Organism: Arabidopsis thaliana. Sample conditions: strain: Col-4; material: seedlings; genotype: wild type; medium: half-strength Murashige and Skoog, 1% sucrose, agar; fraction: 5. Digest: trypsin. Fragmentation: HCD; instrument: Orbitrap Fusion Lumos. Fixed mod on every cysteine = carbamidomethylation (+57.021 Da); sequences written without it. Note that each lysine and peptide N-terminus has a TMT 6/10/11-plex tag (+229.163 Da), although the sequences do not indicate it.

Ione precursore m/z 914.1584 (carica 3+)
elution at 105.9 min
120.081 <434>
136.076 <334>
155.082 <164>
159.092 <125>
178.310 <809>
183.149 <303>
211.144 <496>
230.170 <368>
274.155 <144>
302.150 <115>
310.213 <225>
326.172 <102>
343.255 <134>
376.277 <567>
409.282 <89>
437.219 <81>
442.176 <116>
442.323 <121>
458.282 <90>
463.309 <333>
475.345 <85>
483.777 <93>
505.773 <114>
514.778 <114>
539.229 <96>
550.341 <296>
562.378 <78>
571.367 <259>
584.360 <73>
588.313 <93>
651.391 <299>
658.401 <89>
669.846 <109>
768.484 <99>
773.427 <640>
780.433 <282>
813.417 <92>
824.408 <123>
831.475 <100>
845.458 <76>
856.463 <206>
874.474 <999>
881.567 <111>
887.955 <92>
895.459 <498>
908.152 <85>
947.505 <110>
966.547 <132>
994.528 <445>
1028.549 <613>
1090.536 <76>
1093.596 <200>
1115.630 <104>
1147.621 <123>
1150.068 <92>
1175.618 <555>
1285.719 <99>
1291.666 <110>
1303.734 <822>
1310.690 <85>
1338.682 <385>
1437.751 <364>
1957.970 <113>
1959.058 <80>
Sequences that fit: {"DLLSDTPGFYVPLVVDETSSK": "good"}
Calculated monoisotopic mass: 2739.4624 Da; Matched intensity: 73%; Bonds covered: 17 of 20; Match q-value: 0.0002
Peak annotations: 120.081 immonium F, 136.076 immonium Y, 155.082 internal PG, 183.149 internal PL-CO, 211.144 internal PL, 230.170 whole tag, 302.150 internal PGF, 310.213 internal VPL, 376.277 y1+, 409.282 internal VPLV, 458.282 b2+, 463.309 y2+, 550.341 y3+, 571.367 b3+, 651.391 y4+, 658.401 b4+, 773.427 b5+, 780.433 y5+, 856.463 b6-H2O+, 874.474 b6+, 895.459 y6+, 908.152 precursor-H2O+++, 994.528 y7+, 1028.549 b8+, 1093.596 y8+, 1147.621 a9+, 1175.618 b9+, 1285.719 y10-H2O+, 1303.734 y10+, 1310.690 a10+, 1338.682 b10+, 1437.751 b11+